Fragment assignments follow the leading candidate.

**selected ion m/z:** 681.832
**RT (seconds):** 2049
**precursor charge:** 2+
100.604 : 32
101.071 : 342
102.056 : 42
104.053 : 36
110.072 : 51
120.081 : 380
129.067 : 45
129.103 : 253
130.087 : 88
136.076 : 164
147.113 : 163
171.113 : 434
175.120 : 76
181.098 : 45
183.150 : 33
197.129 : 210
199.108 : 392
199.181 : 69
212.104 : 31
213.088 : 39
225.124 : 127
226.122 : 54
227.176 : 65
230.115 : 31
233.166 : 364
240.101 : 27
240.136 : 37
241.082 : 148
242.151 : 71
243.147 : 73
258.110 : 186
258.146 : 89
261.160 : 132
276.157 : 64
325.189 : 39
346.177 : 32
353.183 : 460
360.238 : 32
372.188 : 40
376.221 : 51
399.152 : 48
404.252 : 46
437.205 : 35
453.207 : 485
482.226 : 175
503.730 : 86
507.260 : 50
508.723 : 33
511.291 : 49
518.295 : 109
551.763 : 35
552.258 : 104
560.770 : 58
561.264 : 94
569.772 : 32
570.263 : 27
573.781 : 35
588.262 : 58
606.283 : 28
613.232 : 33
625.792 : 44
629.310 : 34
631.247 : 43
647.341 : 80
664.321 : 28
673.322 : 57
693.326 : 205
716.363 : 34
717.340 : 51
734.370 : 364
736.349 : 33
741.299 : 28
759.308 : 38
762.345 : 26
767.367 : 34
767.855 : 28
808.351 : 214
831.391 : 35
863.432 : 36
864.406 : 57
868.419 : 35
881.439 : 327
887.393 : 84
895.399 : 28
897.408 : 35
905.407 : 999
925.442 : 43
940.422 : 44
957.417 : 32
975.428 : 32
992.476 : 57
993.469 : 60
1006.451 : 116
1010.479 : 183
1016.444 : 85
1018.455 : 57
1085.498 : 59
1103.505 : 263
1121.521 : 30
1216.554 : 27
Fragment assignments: 101.071: Imm-Q, 102.056: Imm-E, 120.081: Imm-F, 129.103: y1-H2O, 130.087: y1-NH3, 147.113: y1, 197.129: a2, 225.124: b2, 258.146: y2-H2O, 276.157: y2, 325.189: a3, 353.183: b3, 372.188: internal ENK, 404.252: y3, 482.226: b4, 518.295: y4, 560.770: y9-H2O++, 561.264: y9-NH3++, 569.772: y9++, 647.341: y5, 673.322: parent-NH3++, 716.363: y6-H2O, 717.340: y6-NH3, 734.370: y6, 863.432: y7-H2O, 864.406: y7-NH3, 881.439: y7, 992.476: y8-H2O, 1010.479: y8, 1121.521: y9-NH3, 1216.554: b10
Putative peptide: [Gln->pyro-Glu]-QLQEFSENKEK
Match probability: 99%
Matched intensity: 38%
From protein: Succinate dehydrogenase assembly factor 2, mitochondrial (SDH5, Q08230)
Position in protein: 140-150
Protein's organism: Saccharomyces cerevisiae
Neutral mass: 1361.649 Da

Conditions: The sample was prepared from Saccharomyces cerevisiae. Sample conditions: material: mitochondria; genotype: wild type; method: Orbitrap Exploris 480, DDA positive mode. Enzyme: trypsin. These are HCD spectra.